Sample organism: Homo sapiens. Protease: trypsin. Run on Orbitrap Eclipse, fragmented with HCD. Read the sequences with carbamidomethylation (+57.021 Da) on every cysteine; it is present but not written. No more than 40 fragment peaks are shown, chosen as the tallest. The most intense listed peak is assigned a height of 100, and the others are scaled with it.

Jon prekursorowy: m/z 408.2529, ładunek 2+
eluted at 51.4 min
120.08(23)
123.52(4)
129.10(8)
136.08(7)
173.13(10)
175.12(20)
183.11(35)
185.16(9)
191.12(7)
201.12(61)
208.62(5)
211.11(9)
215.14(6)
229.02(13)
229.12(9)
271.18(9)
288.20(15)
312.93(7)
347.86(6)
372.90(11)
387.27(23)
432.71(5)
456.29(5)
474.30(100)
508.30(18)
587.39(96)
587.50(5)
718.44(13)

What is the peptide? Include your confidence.
EVLSVIR (prob. 98%)

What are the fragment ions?
474.30 (y4), 587.39 (y5), 201.12 (a2), 387.27 (y3), 175.12 (y1), 288.20 (y2), 229.12 (b2), 211.11 (b2-H2O), 271.18 (y2-NH3), 456.29 (y4-H2O)

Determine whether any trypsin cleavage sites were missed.
It has none.

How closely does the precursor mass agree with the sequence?
Against the calculated m/z of 408.2529, the error is 0.0 ppm.

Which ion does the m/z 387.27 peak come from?
At m/z 387.27 the ion is y3, which denotes the last 3 residues (VIR), charge 1+.